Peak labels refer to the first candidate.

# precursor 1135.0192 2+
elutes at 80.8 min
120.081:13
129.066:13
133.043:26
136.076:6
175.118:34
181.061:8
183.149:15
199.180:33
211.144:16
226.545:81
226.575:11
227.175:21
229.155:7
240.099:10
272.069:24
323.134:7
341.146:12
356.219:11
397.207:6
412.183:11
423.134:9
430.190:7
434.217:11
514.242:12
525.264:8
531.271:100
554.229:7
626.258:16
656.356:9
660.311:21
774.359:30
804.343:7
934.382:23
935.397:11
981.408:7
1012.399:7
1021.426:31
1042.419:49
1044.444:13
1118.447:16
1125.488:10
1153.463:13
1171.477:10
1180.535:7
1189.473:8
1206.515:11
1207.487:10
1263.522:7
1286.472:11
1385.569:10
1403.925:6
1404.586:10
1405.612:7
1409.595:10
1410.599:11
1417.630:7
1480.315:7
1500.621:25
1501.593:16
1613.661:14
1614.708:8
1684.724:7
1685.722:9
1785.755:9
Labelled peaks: 120.081 immonium F, 136.076 immonium Y, 199.180 a2, 227.175 b2, 356.219 b3, 430.190 EQTA internal, 626.258 y5, 656.356 b6, 1042.419 y9, 1153.463 y10-H2O, 1171.477 y10, 1286.472 y11, 1385.569 y12, 1500.621 y13, 1613.661 y14, 1684.724 y15, 1685.722 y15 M+1, 1785.755 y16
Likeliest peptide: LIEQTAIDVDEPGFDHYSGY (confidence 0.99)
Modifications: none | Mass error: +0.7 ppm | Explained intensity: 27% | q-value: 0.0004 | Organism: Fervidobacterium changbaicum | Peptide ends: one end was not made by the enzyme | Order not fixed by the main ion series: P12-D15, H16-Y20

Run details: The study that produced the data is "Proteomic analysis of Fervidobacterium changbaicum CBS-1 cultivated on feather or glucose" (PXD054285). Organism of origin: Fervidobacterium changbaicum. Digest: trypsin. Acquisition instrument: Orbitrap Exploris 480.